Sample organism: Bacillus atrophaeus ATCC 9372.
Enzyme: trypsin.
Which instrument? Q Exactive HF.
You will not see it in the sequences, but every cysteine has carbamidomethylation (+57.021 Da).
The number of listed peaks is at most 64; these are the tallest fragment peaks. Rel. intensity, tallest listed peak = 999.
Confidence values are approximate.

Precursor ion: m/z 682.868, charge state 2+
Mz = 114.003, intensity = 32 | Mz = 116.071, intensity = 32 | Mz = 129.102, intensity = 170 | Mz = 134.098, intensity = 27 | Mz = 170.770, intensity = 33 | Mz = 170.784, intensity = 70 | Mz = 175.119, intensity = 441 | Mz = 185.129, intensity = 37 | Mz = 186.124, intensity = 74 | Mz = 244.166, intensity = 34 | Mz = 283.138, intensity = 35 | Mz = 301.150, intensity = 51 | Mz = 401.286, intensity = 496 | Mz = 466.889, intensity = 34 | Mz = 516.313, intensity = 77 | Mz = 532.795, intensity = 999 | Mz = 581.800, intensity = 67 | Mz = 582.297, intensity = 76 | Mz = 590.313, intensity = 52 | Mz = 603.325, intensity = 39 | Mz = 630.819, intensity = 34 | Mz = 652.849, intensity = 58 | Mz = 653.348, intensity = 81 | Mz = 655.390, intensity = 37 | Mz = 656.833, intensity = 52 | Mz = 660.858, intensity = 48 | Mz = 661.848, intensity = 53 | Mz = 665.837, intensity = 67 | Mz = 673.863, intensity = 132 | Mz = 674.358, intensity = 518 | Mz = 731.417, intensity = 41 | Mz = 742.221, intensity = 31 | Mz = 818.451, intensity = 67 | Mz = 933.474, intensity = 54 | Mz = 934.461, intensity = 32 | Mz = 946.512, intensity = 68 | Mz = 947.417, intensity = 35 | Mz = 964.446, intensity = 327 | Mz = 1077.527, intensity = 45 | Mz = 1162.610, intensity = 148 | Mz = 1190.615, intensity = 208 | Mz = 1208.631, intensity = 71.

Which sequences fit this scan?
- GKDTQYRDLLR: 99%

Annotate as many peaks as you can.
y(1) (175.119) | b(2) (186.124) | b(3)-H2O (283.138) | b(3) (301.150) | y(3) (401.286) | y(4) (516.313) | y(8) 2+ (532.795) | y(9)-NH3 2+ (581.800) | y(9)-NH3 2+ isotope (582.297) | y(9) 2+ (590.313) | y(5)-NH3 (655.390) | precursor-H2O 2+ (673.863) | precursor-NH3 2+ (674.358) | y(6)-NH3 (818.451) | y(7)-NH3 (946.512) | b(8)-NH3 (947.417) | b(8) (964.446) | b(9) (1077.527) | b(10) (1190.615)

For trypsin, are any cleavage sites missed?
The peptide has 2, after K2 and R7.

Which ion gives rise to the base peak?
The peak at m/z 532.795 belongs to y(8) 2+, i.e. the last 8 residues (TQYRDLLR), charge 2+.

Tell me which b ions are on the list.
b2, b3, b8, b9 and b10.